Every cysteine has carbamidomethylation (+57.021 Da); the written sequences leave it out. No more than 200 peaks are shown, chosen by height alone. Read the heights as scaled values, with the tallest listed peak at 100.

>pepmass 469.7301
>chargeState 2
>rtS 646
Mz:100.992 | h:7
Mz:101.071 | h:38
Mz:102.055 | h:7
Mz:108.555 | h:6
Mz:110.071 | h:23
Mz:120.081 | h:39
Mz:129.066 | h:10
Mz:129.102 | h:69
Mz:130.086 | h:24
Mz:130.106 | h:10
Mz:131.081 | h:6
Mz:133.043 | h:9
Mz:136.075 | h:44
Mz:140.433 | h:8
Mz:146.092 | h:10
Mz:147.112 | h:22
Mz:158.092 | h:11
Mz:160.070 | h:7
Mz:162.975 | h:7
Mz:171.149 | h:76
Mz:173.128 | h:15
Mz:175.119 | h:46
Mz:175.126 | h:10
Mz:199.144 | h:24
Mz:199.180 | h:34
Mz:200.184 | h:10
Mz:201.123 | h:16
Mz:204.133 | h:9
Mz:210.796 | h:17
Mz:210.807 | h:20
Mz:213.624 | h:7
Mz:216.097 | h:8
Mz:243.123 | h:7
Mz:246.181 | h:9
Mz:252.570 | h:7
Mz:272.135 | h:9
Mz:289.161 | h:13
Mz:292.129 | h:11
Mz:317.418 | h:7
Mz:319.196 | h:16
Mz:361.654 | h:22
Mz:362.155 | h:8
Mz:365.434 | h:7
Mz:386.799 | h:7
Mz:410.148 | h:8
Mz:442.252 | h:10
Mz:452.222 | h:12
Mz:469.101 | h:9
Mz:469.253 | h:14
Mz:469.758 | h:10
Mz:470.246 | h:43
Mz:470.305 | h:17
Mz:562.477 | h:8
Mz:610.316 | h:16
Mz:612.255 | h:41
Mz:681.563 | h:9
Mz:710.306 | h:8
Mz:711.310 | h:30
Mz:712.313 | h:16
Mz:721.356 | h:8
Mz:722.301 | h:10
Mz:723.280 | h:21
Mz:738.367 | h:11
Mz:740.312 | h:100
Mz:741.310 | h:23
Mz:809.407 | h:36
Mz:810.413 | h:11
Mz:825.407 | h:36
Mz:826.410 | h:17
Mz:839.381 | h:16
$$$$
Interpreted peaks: immonium Q = 101.07; immonium C(cam) = 133.04; immonium Y = 136.08; y1-NH3 = 158.09; a2 = 171.15; y1 = 175.12; b2 = 199.14; y2-NH3 = 272.14; y2 = 289.16; y3 = 452.22; y4 = 612.26; y5-NH3 = 723.28; y5 = 740.31; y5 isotope = 741.31; y6 = 839.38
Peptide matches:
- VVQCYNR (almost certain)
Chemical formula: C39H63N13O12S | Calculated monoisotopic mass: 937.4440 Da | Share of listed intensity explained: 37% | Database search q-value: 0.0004 | Stretches of unproven order: none

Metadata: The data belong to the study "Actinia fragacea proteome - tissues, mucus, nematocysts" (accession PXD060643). Biological source: Actinia fragacea. The digest was prepared with trypsin. MS used: Q Exactive HF.